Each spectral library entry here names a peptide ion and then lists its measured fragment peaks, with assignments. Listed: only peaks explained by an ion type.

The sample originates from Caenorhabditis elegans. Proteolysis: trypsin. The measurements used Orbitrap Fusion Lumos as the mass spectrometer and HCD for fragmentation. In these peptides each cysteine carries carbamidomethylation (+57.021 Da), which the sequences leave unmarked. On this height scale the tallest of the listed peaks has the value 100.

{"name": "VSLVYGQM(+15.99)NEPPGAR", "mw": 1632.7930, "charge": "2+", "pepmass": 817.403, "ms2": [[169.097, 2, "b2-H2O"], [175.119, 5, "y1"], [185.165, 6, "internal LV-CO"], [187.107, 7, "b2"], [201.123, 5, "internal SL"], [213.159, 3, "internal LV"], [235.144, 4, "internal VY-CO"], [246.158, 2, "y2"], [263.139, 4, "internal VY"], [282.181, 55, "b3-H2O"], [300.192, 30, "b3"], [303.177, 2, "y3"], [349.151, 4, "internal YGQ"], [371.266, 14, "a4"], [399.261, 8, "b4"], [400.231, 13, "y4"], [444.210, 2, "y8(2+)"], [463.252, 4, "internal SLVY"], [480.260, 9, "y5-NH3"], [497.284, 100, "y5"], [499.232, 3, "y9-H2O(2+)"], [528.238, 2, "y10-NH3(2+)"], [562.327, 2, "b5"], [609.771, 3, "y11-NH3(2+)"], [618.279, 6, "y11(2+)"], [626.325, 8, "y6"], [740.370, 14, "y7"], [823.407, 8, "y8-CH4SO"], [887.405, 13, "y8"], [951.462, 7, "y9-CH4SO"], [990.486, 2, "b9-H2O"], [991.459, 3, "b9-NH3"], [997.464, 2, "y9-H2O"], [998.447, 2, "y9-NH3"], [1008.486, 50, "b9"], [1015.461, 8, "y9"], [1055.452, 4, "y10-NH3"], [1072.485, 45, "y10"], [1171.550, 67, "y11-CH4SO"], [1218.531, 4, "y11-NH3"], [1235.547, 56, "y11"], [1270.615, 12, "y12-CH4SO"], [1334.623, 8, "y12"], [1383.704, 2, "y13-CH4SO"]]}
Estimated probability: 0.99

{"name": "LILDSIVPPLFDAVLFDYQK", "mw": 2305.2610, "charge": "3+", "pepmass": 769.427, "ms2": [[120.081, 22, "Imm-F"], [136.076, 11, "Imm-Y"], [147.114, 18, "y1"], [199.181, 50, "a2"], [211.145, 15, "internal PL"], [227.177, 37, "b2"], [257.162, 15, "y2-H2O"], [258.146, 20, "y2-NH3"], [263.105, 19, "internal FD"], [275.173, 19, "y2"], [292.130, 11, "internal YQ"], [298.141, 22, "internal LDS-H2O"], [308.200, 23, "internal PPL"], [316.153, 16, "internal LDS"], [376.190, 16, "internal LFD"], [429.237, 21, "internal ILDS"], [438.237, 37, "y3"], [473.240, 13, "internal PLFD"], [524.307, 22, "b5-H2O"], [542.317, 23, "b5"], [553.265, 37, "y4"], [570.297, 98, "internal PPLFD"], [637.395, 17, "b6-H2O"], [641.334, 25, "internal PPLFDA"], [655.405, 18, "b6"], [700.334, 83, "y5"], [736.462, 18, "b7-H2O"], [754.474, 45, "b7"], [776.908, 62, "y13(2+)"], [777.412, 81, "y13(2+)+i"], [813.419, 100, "y6"], [912.489, 42, "y7"], [983.524, 22, "y8"], [1061.660, 11, "b10"], [1098.562, 33, "y9"], [1245.615, 25, "y10"], [1552.808, 15, "y13"]]}
Estimated probability: 0.99

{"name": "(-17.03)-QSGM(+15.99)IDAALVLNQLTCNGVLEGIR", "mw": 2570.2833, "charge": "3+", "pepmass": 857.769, "ms2": [[175.120, 21, "y1"], [243.110, 20, "internal NQ"], [258.110, 15, "internal DAA"], [345.226, 24, "y3"], [371.192, 14, "internal IDAA"], [403.130, 78, "b4"], [474.271, 25, "y4"], [488.220, 32, "a5"], [516.214, 20, "b5"], [587.353, 19, "y5"], [631.240, 29, "b6"], [702.281, 53, "b7"], [743.442, 27, "y7"], [773.317, 65, "b8"], [886.393, 21, "b9"], [1017.516, 46, "y9"], [1118.566, 100, "y10"], [1231.660, 39, "y11"], [1359.717, 20, "y12"]]}
Estimated probability: 0.99

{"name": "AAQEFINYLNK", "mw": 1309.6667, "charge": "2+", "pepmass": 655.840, "ms2": [[115.087, 15, "a2"], [120.081, 16, "Imm-F"], [129.103, 21, "y1-H2O"], [136.076, 14, "Imm-Y"], [143.082, 23, "b2"], [147.113, 18, "y1"], [200.104, 20, "internal AQ"], [228.136, 17, "internal IN"], [240.100, 12, "internal QE-H2O"], [243.147, 11, "a3"], [244.131, 14, "y2-NH3"], [249.161, 19, "internal YL-CO"], [258.110, 40, "internal QE"], [261.158, 69, "y2"], [271.142, 34, "b3"], [277.156, 16, "internal YL"], [278.115, 13, "internal NY"], [329.149, 10, "internal AQE"], [374.243, 26, "y3"], [375.205, 10, "internal FIN"], [391.201, 28, "internal INY"], [400.186, 17, "b4"], [405.179, 10, "internal QEF"], [537.308, 44, "y4"], [547.259, 12, "b5"], [575.803, 67, "y9-H2O(2+)"], [634.328, 13, "y5-NH3"], [647.327, 29, "prec-NH3(2+)"], [651.351, 97, "y5"], [764.435, 74, "y6"], [911.502, 100, "y7"], [1022.529, 12, "y8-H2O"], [1040.548, 96, "y8"], [1151.582, 23, "y9-NH3"], [1168.606, 13, "y9"]]}
Estimated probability: 0.99

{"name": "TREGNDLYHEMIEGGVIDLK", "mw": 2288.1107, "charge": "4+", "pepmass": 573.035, "ms2": [[110.072, 3, "Imm-H"], [129.103, 4, "y1-H2O"], [136.076, 2, "Imm-Y"], [147.113, 6, "y1"], [214.120, 3, "internal GGV"], [215.140, 4, "internal IE-CO"], [229.120, 3, "internal DL"], [243.135, 4, "internal IE"], [260.198, 20, "y2"], [267.109, 3, "internal HE"], [294.193, 3, "y5(2+)"], [375.226, 13, "y3"], [385.210, 2, "internal GVID"], [430.173, 2, "internal YHE"], [488.311, 32, "y4"], [543.755, 22, "b9(2+)"], [558.262, 2, "b5"], [587.378, 6, "y5"], [599.769, 3, "b10-NH3(2+)"], [608.277, 100, "b10(2+)"], [644.403, 6, "y6"], [664.799, 2, "b11-H2O(2+)"], [665.290, 2, "b11-NH3(2+)"], [673.295, 9, "b6"], [673.797, 66, "b11(2+)"], [701.422, 31, "y7"], [730.338, 21, "b12(2+)"], [786.376, 5, "b7"], [794.861, 8, "b13(2+)"], [812.456, 8, "y8-H2O"], [823.369, 6, "b14(2+)"], [830.463, 10, "y8"], [842.869, 2, "b15-H2O(2+)"], [843.378, 3, "b15-NH3(2+)"], [851.883, 11, "b15(2+)"], [921.443, 3, "a8"], [949.439, 15, "b8"], [1086.494, 2, "b9"]]}
Estimated probability: 0.99